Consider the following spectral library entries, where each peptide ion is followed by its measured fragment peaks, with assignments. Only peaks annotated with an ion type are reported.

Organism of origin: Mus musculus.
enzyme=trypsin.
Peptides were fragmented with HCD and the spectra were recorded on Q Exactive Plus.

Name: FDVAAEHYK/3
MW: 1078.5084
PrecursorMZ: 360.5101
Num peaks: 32
84.04 3 imm. E-H2O
84.08 10 imm. K-NH3
88.04 5 imm. D
102.06 3 imm. E
110.07 10 imm. H
115.09 2 internal-AA-CO
120.08 100 imm. F
129.10 11 y1-H2O+
130.09 6 y1-NH3+
136.08 6 imm. Y
143.08 2 internal-AA
143.12 5 internal-VA-CO
147.11 11 y1+
171.11 3 internal-VA
187.11 34 internal-DV-CO
215.10 7 internal-DV
235.11 5 a2+
249.10 4 internal-EH-H2O
263.10 3 b2+
267.11 3 internal-EH
301.13 3 internal-HY
310.18 4 y2+
320.13 3 internal-AEH-H2O
324.16 2 y5++
338.14 4 internal-AEH
409.18 6 internal-AAEH
447.23 6 y3+
501.21 2 internal-AEHY
558.27 2 y4-H2O+
576.28 3 y4+
647.31 8 y5+
718.35 17 y6+
Reliability: 99%

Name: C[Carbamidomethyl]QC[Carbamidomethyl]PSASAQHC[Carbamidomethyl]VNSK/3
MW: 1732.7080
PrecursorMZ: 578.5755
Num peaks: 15
129.10 100 y1-H2O+
130.09 17 y1-NH3+
133.04 24 a1+
147.11 26 y1+
216.13 8 y2-H2O+
234.14 8 y2+
272.07 11 b2-NH3+
289.10 21 b2+
348.19 8 y3+
449.13 16 b3+
594.77 8 y11++
607.28 15 y5+
643.30 25 y12++
744.34 13 y6+
855.38 7 y7-NH3+
Reliability: 99%

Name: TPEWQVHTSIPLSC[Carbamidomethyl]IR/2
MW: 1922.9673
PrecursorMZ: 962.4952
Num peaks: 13
171.11 16 a2+
175.12 26 y1+
288.20 18 y2+
328.15 26 b3+
642.30 16 b5+
723.34 24 b6-H2O+
745.40 73 y6+
810.36 17 b14-NH3++
945.52 19 y8+
1046.56 50 y9+
1183.63 100 y10+
1282.69 21 y11+
1389.71 29 b12+
Reliability: 99%

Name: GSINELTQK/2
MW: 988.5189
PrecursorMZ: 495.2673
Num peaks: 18
84.04 12 imm. E-H2O
84.08 11 imm. K-NH3
86.10 100 imm. L/I
101.07 8 imm. Q
102.06 7 imm. E
117.07 4 a2+
129.10 17 y1-H2O+
130.09 9 y1-NH3+
145.06 4 b2+
147.11 18 y1+
240.13 6 b3-H2O+
258.14 4 b3+
357.18 3 internal-INE
376.22 8 y3+
489.30 5 y4+
618.35 6 y5+
715.36 4 b7+
732.39 19 y6+
Reliability: 99%